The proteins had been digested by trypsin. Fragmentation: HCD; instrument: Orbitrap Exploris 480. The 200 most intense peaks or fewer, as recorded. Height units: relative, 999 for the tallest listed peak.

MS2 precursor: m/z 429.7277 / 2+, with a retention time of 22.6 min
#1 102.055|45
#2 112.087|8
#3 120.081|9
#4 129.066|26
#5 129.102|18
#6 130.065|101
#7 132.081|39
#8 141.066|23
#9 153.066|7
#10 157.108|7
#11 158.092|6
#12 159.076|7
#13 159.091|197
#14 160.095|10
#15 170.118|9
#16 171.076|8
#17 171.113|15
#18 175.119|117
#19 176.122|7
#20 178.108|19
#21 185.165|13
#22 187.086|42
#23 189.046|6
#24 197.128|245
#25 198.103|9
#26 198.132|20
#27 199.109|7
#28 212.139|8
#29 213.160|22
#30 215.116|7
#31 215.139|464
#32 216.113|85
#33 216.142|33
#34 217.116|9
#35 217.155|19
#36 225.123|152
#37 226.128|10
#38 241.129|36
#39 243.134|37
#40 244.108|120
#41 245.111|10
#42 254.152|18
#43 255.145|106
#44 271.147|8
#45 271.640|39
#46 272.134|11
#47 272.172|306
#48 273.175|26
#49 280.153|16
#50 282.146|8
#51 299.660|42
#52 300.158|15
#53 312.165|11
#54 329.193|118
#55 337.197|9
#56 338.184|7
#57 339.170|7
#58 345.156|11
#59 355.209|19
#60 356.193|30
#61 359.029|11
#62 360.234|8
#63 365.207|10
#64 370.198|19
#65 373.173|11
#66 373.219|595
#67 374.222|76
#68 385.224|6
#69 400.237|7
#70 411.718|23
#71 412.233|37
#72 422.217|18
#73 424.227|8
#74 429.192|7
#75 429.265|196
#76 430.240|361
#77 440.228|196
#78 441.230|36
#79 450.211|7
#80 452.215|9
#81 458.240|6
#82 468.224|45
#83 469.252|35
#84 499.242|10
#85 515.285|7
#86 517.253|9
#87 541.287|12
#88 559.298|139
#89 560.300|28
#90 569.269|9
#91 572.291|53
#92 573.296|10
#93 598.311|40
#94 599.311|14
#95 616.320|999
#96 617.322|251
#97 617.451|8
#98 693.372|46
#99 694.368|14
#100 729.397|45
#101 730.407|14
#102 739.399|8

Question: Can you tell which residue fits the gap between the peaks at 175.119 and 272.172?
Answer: The two peaks differ by 97.053; this matches proline (P), residue mass 97.053.

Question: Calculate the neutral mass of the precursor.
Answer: Multiplying (m/z − 1.00728) by 2 gives a neutral mass of 857.441 Da.

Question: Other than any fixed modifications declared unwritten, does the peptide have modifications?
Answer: No, there is none to report.

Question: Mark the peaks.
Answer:
102.055,a1
112.087,Imm-R-NH3
157.108,y1-H2O
158.092,y1-NH3
159.091,Imm-W
160.095,Imm-W M+1
171.113,internal LG
175.119,y1
176.122,y1 M+1
199.109,internal TP
215.139,a2
216.113,internal GW-CO
216.142,a2 M+1
217.116,internal GW-CO M+1
225.123,b2-H2O
226.128,b2-H2O M+1
243.134,b2
244.108,internal GW
245.111,internal GW M+1
255.145,y2-NH3
271.147,y4-H2O²⁺
271.640,y4-NH3²⁺
272.172,y2
273.175,y2 M+1
280.153,y4²⁺
282.146,b3-H2O
299.660,y5-H2O²⁺
345.156,internal GWT
355.209,y3-H2O
356.193,y3-NH3
365.207,y6²⁺
373.219,y3
374.222,y3 M+1
458.240,internal LGWT
468.224,b4-H2O
541.287,y4-H2O
559.298,y4
560.300,y4 M+1
569.269,b5-H2O
598.311,y5-H2O
599.311,y5-H2O M+1
616.320,y5
617.322,y5 M+1
729.397,y6

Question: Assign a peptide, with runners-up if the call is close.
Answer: ELGWTPR (0.99)

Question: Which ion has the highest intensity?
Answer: What appears at m/z 616.320 is y5, namely the last 5 residues (GWTPR), charge 1+.